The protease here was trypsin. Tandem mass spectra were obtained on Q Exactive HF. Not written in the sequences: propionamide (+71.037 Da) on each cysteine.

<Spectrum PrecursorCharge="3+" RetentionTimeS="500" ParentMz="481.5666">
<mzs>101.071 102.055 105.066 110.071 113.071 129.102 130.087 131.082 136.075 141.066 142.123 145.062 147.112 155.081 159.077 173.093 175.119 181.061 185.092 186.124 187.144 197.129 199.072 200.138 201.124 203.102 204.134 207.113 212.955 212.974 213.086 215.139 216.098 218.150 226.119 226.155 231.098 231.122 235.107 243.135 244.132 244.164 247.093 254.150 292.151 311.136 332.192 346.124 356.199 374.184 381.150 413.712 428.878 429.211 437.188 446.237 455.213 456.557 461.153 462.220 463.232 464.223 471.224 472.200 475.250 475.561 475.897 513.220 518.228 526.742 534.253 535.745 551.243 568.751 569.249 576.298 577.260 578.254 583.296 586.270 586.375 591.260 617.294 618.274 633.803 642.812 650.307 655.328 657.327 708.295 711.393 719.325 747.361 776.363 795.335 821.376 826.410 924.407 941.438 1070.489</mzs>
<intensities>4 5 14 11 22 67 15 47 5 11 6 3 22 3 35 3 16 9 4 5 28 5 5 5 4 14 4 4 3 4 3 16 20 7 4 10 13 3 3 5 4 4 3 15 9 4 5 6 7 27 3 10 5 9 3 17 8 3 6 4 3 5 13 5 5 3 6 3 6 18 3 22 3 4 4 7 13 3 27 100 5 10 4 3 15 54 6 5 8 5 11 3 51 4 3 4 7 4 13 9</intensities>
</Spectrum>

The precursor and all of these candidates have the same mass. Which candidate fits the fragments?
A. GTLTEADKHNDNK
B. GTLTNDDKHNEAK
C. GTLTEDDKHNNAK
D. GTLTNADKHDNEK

Option: C; peptide: GTLTEDDKHNNAK.

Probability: 99%
Peak labels: 147.11 (y1); 218.15 (y2); 332.19 (y3); 446.24 (y4); 583.30 (y5); 292.15 (y5^2+); 711.39 (y6); 356.20 (y6^2+); 826.41 (y7); 413.71 (y7^2+); 941.44 (y8); 471.22 (y8^2+); 1070.49 (y9); 535.75 (y9^2+); 586.27 (y10^2+); 642.81 (y11^2+); 428.88 (y11^3+); 159.08 (b2); 129.10 (y1-18); 130.09 (y1-17); 200.14 (y2-18); 201.12 (y2-17); 429.21 (y4-17); 924.41 (y8-17); 462.22 (y8-18^2+); 526.74 (y9-18^2+); 577.26 (y10-18^2+); 633.80 (y11-18^2+); 141.07 (b2-18); 254.15 (b3-18); 131.08 (a2); 244.16 (a3); 475.56 (parent-18^3+); 475.90 (parent-17^3+); 187.14 (int TL-28); 197.13 (int TL-18); 203.10 (int TE-28); 213.09 (int TE-18); 215.14 (int TL); 231.10 (int TE); 346.12 (int TED); 437.19 (int HNNA); 461.15 (int TEDD); 102.06 (imm E); 110.07 (imm H)